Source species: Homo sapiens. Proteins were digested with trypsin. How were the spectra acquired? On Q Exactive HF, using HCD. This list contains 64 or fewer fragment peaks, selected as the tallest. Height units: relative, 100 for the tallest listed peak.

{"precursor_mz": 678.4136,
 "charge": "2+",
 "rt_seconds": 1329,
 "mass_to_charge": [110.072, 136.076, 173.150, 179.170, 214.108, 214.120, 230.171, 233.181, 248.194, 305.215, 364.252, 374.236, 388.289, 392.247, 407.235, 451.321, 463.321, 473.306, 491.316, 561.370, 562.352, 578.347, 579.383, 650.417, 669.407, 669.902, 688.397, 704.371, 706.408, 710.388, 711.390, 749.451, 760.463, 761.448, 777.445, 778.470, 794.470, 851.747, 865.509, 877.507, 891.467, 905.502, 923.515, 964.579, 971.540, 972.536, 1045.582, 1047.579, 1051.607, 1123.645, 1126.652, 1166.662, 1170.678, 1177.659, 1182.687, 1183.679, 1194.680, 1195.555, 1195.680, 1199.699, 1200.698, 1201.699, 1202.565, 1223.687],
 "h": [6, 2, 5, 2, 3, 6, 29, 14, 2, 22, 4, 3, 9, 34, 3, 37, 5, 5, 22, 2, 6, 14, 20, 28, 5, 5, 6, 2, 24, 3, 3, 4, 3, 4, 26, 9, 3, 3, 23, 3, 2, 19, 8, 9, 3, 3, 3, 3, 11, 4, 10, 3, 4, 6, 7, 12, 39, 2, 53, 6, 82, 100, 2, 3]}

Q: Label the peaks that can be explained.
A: y1 (451.321) | y2 (579.383) | y3 (650.417) | y4 (778.470) | y5 (865.509) | y6 (964.579) | b1 (392.247) | b2 (491.316) | b3 (578.347) | b4 (706.408) | b5 (777.445) | b6 (905.502) | y2-H2O (561.370) | y2-NH3 (562.352) | y4-H2O (760.463) | y4-NH3 (761.448) | b2-H2O (473.306) | b4-H2O (688.397) | a1 (364.252) | a2 (463.321) | a5 (749.451) | a6 (877.507) | precursor-H2O²⁺ (669.407) | precursor-NH3²⁺ (669.902) | tag ion (305.215)

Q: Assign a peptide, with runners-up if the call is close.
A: (tmtpro)-SVSQAQK(tmtpro)
Match confidence: 0.99

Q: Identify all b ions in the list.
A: b1, b2, b3, b4, b5 and b6.